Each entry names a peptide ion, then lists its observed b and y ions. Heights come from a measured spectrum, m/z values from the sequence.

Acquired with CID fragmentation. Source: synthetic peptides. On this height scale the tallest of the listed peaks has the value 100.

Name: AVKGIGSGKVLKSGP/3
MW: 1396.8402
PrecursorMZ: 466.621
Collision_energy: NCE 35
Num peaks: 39
171.113 7 b2
173.092 2 y2
235.160 1 b5^2
251.155 1 y5^2
260.124 3 y3
299.208 2 b3
300.689 5 y6^2
307.187 1 b7^2
335.698 1 b8^2
356.229 4 b4
364.737 5 y7^2
388.219 10 y4
393.248 3 y8^2
399.745 4 b9^2
436.764 4 y9^2
449.279 17 b10^2
469.313 1 b5
501.303 30 y5
505.821 3 b11^2
521.816 7 y11^2
526.335 2 b6
550.327 87 y12^2
569.869 6 b12^2
600.372 29 y6
613.367 5 b7
613.385 5 b13^2
614.375 100 y13^2
641.896 13 b14^2
663.909 5 y14^2
670.388 4 b8
728.466 1 y7
785.488 1 y8
798.483 5 b9
872.520 1 y9
897.552 1 b10
929.541 1 y10
1010.636 1 b11
1042.625 1 y11
1099.647 1 y12

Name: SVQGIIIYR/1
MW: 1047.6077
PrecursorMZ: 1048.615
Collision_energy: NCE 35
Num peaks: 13
315.166 8 b3
338.182 26 y2
372.188 71 b4
451.266 47 y3
485.272 95 b5
564.350 46 y4
598.356 100 b6
677.434 25 y5
711.440 34 b7
734.456 85 y6
862.515 38 y7
874.503 14 b8
961.583 12 y8

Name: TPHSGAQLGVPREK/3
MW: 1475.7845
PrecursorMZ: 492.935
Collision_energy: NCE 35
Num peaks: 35
147.113 3 y1
199.108 9 b2
212.103 1 b4^2
216.632 1 y3^2
265.158 15 y4^2
276.132 1 b6^2
276.155 1 y2
314.692 4 y5^2
336.167 4 b3
340.162 2 b7^2
343.203 7 y6^2
396.704 6 b8^2
399.745 6 y7^2
423.199 2 b4
425.214 9 b9^2
432.257 1 y3
463.775 2 y8^2
474.749 25 b10^2
480.220 2 b5
523.275 1 b11^2
527.804 12 y10^2
529.309 100 y4
551.257 2 b6
571.320 37 y11^2
601.325 2 b12^2
628.378 8 y5
639.849 90 y12^2
665.847 5 b13^2
679.316 9 b7
685.399 25 y6
688.376 2 y13^2
792.400 3 b8
798.483 4 y7
849.421 12 b9
948.490 4 b10

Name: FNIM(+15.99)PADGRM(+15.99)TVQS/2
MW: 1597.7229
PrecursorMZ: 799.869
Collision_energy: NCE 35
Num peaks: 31
234.108 2 y2
262.119 7 b2
333.177 1 y3
375.203 12 b3
434.225 1 y4
455.208 1 y8^2
522.238 26 b4
539.253 4 y10^2
581.260 2 y5
583.260 1 b10^2
612.771 6 y11^2
619.291 1 b5
633.784 2 b11^2
669.313 15 y12^2
683.318 13 b12^2
690.328 7 b6
726.334 2 y13^2
737.361 2 y6
747.347 50 b13^2
794.383 1 y7
805.355 1 b7
862.376 1 b8
909.409 8 y8
980.447 2 y9
1018.477 2 b9
1077.499 100 y10
1165.513 2 b10
1224.535 11 y11
1266.561 4 b11
1337.619 2 y12
1365.629 25 b12

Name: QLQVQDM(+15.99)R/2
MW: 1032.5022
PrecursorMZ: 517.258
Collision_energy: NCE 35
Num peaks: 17
175.119 3 y1
242.150 9 b2
283.124 1 y4^2
322.154 34 y2
332.658 1 y5^2
370.208 7 b3
396.687 27 y6^2
437.181 51 y3
453.229 14 y7^2
469.277 8 b4
565.240 100 y4
597.336 2 b5
664.308 55 y5
712.362 15 b6
792.367 28 y6
859.398 1 b7
905.451 1 y7

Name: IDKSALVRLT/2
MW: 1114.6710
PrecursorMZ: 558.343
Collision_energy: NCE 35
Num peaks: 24
229.118 1 b2
233.150 7 y2
258.145 1 b5^2
301.205 1 y5^2
357.213 6 b3
364.221 1 b7^2
380.240 1 y7^2
389.251 16 y3
442.272 49 b8^2
444.245 14 b4
444.287 14 y8^2
488.319 4 y4
498.814 100 b9^2
501.801 3 y9^2
515.282 2 b5
601.403 4 y5
628.366 2 b6
672.440 7 y6
727.435 6 b7
759.472 15 y7
883.536 23 b8
887.567 8 y8
996.620 8 b9
1002.594 1 y9

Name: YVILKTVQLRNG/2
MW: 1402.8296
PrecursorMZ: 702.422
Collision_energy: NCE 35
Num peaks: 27
263.139 28 b2
346.183 6 y3
376.223 39 b3
394.225 1 y7^2
409.263 2 b7^2
458.272 15 y8^2
459.267 17 y4
473.292 4 b8^2
489.307 14 b4
514.814 17 y9^2
571.356 79 y10^2
587.326 25 y5
607.885 35 b10^2
617.402 21 b5
620.890 12 y11^2
664.906 45 b11^2
686.394 40 y6
718.450 11 b6
787.442 100 y7
817.518 6 b7
915.537 59 y8
945.577 6 b8
1028.621 28 y9
1058.661 6 b9
1141.705 10 y10
1214.762 2 b10
1240.774 1 y11

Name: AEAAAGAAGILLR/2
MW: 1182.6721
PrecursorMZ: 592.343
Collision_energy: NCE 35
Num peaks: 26
175.119 3 y1
201.087 9 b2
272.124 17 b3
288.203 25 y2
343.161 14 b4
401.287 43 y3
414.198 36 b5
421.266 2 y9^2
456.785 1 y10^2
471.220 12 b6
492.303 21 y11^2
514.371 20 y4
542.257 33 b7
556.825 2 y12^2
571.393 84 y5
613.294 53 b8
642.430 51 y6
670.315 14 b9
713.467 21 y7
770.488 100 y8
783.400 29 b10
841.525 42 y9
896.484 33 b11
912.562 13 y10
983.600 13 y11
1009.568 16 b12